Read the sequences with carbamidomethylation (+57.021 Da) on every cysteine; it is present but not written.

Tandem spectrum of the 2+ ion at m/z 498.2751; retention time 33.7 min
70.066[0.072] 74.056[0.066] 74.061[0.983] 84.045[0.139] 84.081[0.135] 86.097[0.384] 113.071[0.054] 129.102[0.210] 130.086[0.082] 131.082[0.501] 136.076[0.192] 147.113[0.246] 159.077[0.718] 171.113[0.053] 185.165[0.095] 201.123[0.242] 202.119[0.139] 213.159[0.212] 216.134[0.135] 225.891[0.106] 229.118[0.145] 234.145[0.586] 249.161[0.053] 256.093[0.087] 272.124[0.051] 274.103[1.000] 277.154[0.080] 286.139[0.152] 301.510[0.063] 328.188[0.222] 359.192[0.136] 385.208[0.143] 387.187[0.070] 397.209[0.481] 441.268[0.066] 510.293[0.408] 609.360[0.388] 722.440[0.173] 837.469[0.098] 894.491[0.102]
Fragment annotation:
- 147.113: y1 +K
- 234.145: y2 +S
- 397.209: y3 +Y
- 510.293: y4 +L
- 609.360: y5 +V
- 722.440: y6 +I
- 837.469: y7 +D
- 894.491: y8 +G
- 159.077: b2 +TG
- 274.103: b3 +D
- 387.187: b4 +I
- 129.102: y1-H2O
- 130.086: y1-NH3
- 216.134: y2-H2O
- 256.093: b3-H2O
- 74.061: a1
- 131.082: a2
- 359.192: a4
- 185.165: int IV-CO
- 201.123: int DI-CO
- 213.159: int IV
- 229.118: int DI
- 249.161: int LY-CO
- 277.154: int LY
- 286.139: int GDI
- 328.188: int DIV
- 385.208: int GDIV
- 441.268: int DIVL
- 84.081: imm K-NH3
- 86.097: imm L/I
- 136.076: imm Y
Top candidate: TGDIVLYSK, very strong
Mods: none; Chemical formula: C45H74N10O15; Calculated monoisotopic mass: 994.5335 Da; Precursor mass error: +2.1 ppm; Matched intensity: 92%; Bond coverage: 8 of 8; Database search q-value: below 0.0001; Source protein: Co-chaperonin GroES (groES, A0ABY6IA13); Location: 67-75; Species: Streptomyces peucetius; Observed mass: 994.536 Da

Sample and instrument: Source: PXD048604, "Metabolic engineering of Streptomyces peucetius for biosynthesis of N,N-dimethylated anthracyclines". Sampled organism(s): Streptomyces peucetius subsp. caesius. Proteins were cut into peptides with trypsin. Fragmentation by HCD; spectra measured on Q Exactive HF.